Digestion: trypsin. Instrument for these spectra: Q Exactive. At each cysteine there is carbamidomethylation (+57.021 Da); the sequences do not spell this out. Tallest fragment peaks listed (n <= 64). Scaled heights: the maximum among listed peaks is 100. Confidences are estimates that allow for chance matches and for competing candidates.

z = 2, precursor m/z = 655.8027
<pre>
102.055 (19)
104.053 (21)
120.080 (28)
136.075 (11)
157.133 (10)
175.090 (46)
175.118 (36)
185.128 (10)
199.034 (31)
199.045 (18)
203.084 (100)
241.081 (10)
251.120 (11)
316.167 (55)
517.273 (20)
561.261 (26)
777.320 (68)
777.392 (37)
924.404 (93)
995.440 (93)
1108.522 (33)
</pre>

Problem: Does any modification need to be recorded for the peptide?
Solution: No reportable modification.

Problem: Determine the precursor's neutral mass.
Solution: M = (m/z − 1.00728) × 2 = 1309.591 Da.

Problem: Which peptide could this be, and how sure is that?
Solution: MALAFSEQEER
Reliability: very strong

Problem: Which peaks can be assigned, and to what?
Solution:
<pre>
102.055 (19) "imm E"
104.053 (21) "imm M"
120.080 (28) "imm F"
136.075 (11) "?"
157.133 (10) "int AL-CO"
175.090 (46) "a2"
175.118 (36) "y1"
185.128 (10) "int AL"
199.034 (31) "?"
199.045 (18) "?"
203.084 (100) "b2"
241.081 (10) "?"
251.120 (11) "?"
316.167 (55) "b3"
517.273 (20) "?"
561.261 (26) "y4"
777.320 (68) "?"
777.392 (37) "?"
924.404 (93) "y7"
995.440 (93) "y8"
1108.522 (33) "y9"
</pre>

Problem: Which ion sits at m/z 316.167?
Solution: The identity of the m/z 316.167 peak is b3: the first 3 residues (MAL), charge 1+.

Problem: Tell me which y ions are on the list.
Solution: y1, y4, y7, y8 and y9.

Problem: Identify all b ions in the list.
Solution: b2 and b3.

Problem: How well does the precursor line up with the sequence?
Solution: The theoretical value, m/z 655.8059, yields a relative error of -4.9 ppm.